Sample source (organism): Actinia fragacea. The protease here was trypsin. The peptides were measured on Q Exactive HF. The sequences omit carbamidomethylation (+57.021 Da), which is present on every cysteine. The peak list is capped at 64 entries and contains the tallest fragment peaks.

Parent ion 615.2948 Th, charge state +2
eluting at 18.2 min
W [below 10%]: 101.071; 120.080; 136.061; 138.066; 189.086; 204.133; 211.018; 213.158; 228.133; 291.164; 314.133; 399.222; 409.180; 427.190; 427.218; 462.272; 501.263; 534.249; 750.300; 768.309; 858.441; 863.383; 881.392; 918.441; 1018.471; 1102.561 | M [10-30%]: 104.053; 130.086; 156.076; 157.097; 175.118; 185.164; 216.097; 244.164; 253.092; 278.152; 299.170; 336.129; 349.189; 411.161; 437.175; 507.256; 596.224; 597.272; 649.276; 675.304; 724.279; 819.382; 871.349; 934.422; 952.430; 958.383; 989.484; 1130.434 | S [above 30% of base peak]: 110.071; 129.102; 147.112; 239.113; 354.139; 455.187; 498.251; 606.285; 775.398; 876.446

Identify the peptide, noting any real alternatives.
TDHTPSELAMK
How sure: secure, 99%
Next best: -

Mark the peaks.
y1 (147.112); y2 (278.152); y3 (349.189); y4 (462.272); y7 (775.398); y8 (876.446); y9^2+ (507.256); b3 (354.139); b4 (455.187); b7 (768.309); b8 (881.392); b9 (952.430); y1-H2O (129.102); y1-NH3 (130.086); y8-H2O (858.441); y9-H2O^2+ (498.251); b3-H2O (336.129); b4-H2O (437.175); b7-H2O (750.300); b8-H2O (863.383); b9-H2O (934.422); a2 (189.086); a4 (427.190); precursor-H2O^2+ (606.285); HT internal (239.113); DH internal (253.092); PSE internal (314.133); PSEL internal (427.218); Imm-M (104.053); Imm-H (110.071)

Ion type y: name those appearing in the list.
y1, y2, y3, y4, y7, y8 and y9.